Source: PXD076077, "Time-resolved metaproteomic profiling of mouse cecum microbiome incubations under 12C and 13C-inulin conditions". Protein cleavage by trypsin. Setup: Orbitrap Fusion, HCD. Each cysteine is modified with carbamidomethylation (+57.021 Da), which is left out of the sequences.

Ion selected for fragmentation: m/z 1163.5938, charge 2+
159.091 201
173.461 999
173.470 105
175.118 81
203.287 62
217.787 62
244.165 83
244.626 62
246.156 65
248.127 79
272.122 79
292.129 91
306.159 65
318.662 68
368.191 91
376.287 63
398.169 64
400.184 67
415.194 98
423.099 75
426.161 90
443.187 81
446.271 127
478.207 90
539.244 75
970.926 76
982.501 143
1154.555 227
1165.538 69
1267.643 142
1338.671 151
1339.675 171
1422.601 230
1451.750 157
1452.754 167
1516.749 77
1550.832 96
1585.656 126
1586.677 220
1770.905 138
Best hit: NGDGVIGYVLAIGDIGHNDSIAR
Est. probability: 99%
PTMs: none; Elemental formula: C100H160N30O34; Monoisotopic mass: 2325.1713 Da; Mass error: +0.7 ppm; Share of listed intensity explained: 40%; Bond coverage: 11 of 22; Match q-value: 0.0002; Precursor neutral mass: 2325.173 Da; Order not shown by the fragments: N1-V5, G7-Y8, G13-D14, I15-D19, S20-I21
Interpreted peaks:
159.091 201 ?
173.461 999 ?
173.470 105 ?
175.118 81 y1
203.287 62 ?
217.787 62 ?
244.165 83 ?
244.626 62 ?
246.156 65 y2
248.127 79 ?
272.122 79 int(DGV)
292.129 91 ?
306.159 65 ?
318.662 68 ?
368.191 91 ?
376.287 63 ?
398.169 64 ?
400.184 67 ?
415.194 98 a5
423.099 75 ?
426.161 90 b5-NH3
443.187 81 b5
446.271 127 y4
478.207 90 ?
539.244 75 b6-NH3
970.926 76 ?
982.501 143 y9
1154.555 227 y11
1165.538 69 ?
1267.643 142 y12
1338.671 151 y13
1339.675 171 y13 13C
1422.601 230 ?
1451.750 157 y14
1452.754 167 y14 13C
1516.749 77 ?
1550.832 96 y15
1585.656 126 ?
1586.677 220 ?
1770.905 138 y17